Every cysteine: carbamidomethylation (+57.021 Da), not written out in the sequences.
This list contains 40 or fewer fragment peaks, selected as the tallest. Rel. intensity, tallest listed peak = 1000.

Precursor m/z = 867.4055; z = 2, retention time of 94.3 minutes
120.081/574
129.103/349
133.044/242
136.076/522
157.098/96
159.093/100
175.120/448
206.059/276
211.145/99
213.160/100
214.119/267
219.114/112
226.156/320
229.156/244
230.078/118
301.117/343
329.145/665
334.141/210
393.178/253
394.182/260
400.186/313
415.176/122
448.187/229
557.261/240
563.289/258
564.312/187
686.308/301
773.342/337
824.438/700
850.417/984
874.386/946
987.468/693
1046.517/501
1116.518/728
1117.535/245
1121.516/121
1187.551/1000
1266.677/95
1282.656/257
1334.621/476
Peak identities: {"y1": 175.120, "y4": 557.261, "y5": 686.308, "y6": 773.342, "y7": 874.386, "y8": 987.468, "y9": 1116.518, "y10": 1187.551, "y11": 1334.621, "b2": 214.119, "b3": 329.145, "b4": 400.186, "int. AF": 219.114, "int. ND": 230.078, "int. NDA": 301.117, "int. DAF": 334.141, "int. NDAF": 448.187, "imm. F": 120.081}
Rank 1: VNDAFAEITSEMNHR
Probability: 0.99
Calculated monoisotopic mass: 1732.7839 Da
Matched intensity: 56%
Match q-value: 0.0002
Protein's organism: Nematostella vectensis
Precursor neutral mass: 1732.796 Da
Residues whose order the peaks leave open: V1-N2, M12-H14

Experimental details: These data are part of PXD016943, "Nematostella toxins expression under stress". Organism: Nematostella vectensis. Experimental condition: material: whole polyps (3 females pooled); strain: North Carolina population; treatment: control (20 °C, normal conditions). The digestion used trypsin. The instrument in this experiment was Q Exactive; ions were fragmented by HCD.